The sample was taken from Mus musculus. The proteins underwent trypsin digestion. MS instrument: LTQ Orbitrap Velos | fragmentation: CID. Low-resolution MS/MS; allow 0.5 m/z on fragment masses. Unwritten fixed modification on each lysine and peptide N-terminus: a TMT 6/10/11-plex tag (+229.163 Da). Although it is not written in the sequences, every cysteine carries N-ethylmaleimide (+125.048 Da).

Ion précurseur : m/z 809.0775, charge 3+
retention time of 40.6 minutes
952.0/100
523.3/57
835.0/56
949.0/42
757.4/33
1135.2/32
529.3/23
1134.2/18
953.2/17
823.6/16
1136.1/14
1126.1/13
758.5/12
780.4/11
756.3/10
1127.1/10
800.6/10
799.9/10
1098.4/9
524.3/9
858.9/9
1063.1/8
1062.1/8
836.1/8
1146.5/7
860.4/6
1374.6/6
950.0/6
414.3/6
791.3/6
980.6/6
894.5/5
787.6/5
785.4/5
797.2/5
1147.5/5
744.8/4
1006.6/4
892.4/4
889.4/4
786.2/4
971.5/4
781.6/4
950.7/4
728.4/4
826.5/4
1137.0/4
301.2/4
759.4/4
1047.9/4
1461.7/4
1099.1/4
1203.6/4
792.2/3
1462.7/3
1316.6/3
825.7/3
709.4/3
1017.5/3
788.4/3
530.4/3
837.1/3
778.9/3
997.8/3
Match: ALDLDSSCKEAADGYQR
Confidence in the match: confident
Other contenders: nothing close
Formula: C97[13C]8H167N25[15N]2O36S; Calculated mass: 2424.1997 Da; Precursor error: +4.5 ppm; Bond coverage: 12 of 16; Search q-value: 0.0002
Ions assigned:
301.2 b1
414.3 b2
523.3 y4
524.3 y4 isotope
529.3 b3
530.4 b3 isotope
709.4 y6
757.4 b5
758.5 b5 isotope
780.4 y7
781.6 y7 isotope
791.3 y11^2
823.6 b10^2
835.0 y12^2
858.9 b11^2
894.5 b12^2
949.0 y14^2
952.0 b13^2
980.6 b14^2
1006.6 y15^2
1062.1 b15^2
1063.1 y16^2
1126.1 b16^2